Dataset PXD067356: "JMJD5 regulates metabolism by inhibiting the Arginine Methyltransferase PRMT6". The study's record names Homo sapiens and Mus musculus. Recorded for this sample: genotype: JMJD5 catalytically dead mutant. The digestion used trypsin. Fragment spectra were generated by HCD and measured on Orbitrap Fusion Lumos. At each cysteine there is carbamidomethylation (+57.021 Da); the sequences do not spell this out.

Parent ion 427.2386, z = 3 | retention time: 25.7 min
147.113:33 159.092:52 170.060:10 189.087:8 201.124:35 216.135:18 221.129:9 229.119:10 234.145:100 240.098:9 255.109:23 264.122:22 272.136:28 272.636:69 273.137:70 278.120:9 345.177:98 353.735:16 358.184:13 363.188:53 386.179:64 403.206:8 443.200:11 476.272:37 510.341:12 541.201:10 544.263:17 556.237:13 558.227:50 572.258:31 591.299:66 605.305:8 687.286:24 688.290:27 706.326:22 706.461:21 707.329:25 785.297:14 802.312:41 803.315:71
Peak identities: y1 147.113, y4 510.341, y6 706.461, y6^2+ 353.735, b2-NH3 240.098, b5-H2O 556.237
Matches:
#1 QQTSEPVHILK (90%)
Mods: none
Chemical formula: C56H94N16O18
Monoisotopic mass: 1278.6932 Da
Intensity explained: 8%
Backbone bonds with an ion: 3 of 10
Neutral mass: 1278.694 Da
Order not shown by the fragments: Q1-E5, P6-V7, H8-L10
Apparently also in the isolation window: DRNWDDIESK (3+), giving y2 234.145, b2 272.136, y3 363.188, b3 386.179, y4 476.272, b4 572.258, y5 591.299, b5 687.286, y6 706.326, b6 802.312